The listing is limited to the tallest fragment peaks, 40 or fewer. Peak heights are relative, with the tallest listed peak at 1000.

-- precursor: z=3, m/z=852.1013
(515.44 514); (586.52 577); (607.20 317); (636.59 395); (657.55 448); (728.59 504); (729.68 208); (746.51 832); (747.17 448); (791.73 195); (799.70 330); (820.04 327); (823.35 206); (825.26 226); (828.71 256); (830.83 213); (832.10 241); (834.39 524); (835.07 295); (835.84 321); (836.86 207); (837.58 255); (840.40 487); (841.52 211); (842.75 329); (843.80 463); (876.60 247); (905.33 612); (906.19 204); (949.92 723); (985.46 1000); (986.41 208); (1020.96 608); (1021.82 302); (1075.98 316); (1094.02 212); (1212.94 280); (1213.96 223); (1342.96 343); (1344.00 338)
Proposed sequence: FASVPSGGAGGAVAAAAPAASSAAAAPEAAK
Probability: 0.90
Chemical formula: C110H176N32O38; Monoisotopic mass: 2553.2823 Da; Explained intensity: 63%; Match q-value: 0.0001; Protein match: Uncharacterized protein (SELMODRAFT_139397, D8QQ15); Observed mass: 2553.282 Da; Order taken from the database: F1-V4, P5-G11, A12-A16, P18-A20, P27-K31
Peak labels: 985.46 = b25²⁺, 949.92 = b24²⁺, 905.33 = b23-H2O²⁺, 1020.96 = b26²⁺, 586.52 = y6, 834.39 = y20²⁺, 515.44 = y5, 728.59 = y8, 747.17 = b19-H2O²⁺, 657.55 = y7, 636.59 = b16²⁺, 1342.96 = b17, 1344.00 = b17 iso1, 799.70 = y9, 607.20 = y14²⁺, 1075.98 = y27²⁺, 835.07 = b21²⁺, 1212.94 = y14, 825.26 = y20-H2O²⁺, 1213.96 = y14 iso1, 729.68 = y8 iso1, 791.73 = b20²⁺

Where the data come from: The sample analysed here came from Selaginella moellendorffii. For digestion, trypsin was used. Spectra were acquired on Orbitrap Fusion Lumos. The fragment scans are low resolution (about ±0.5 m/z).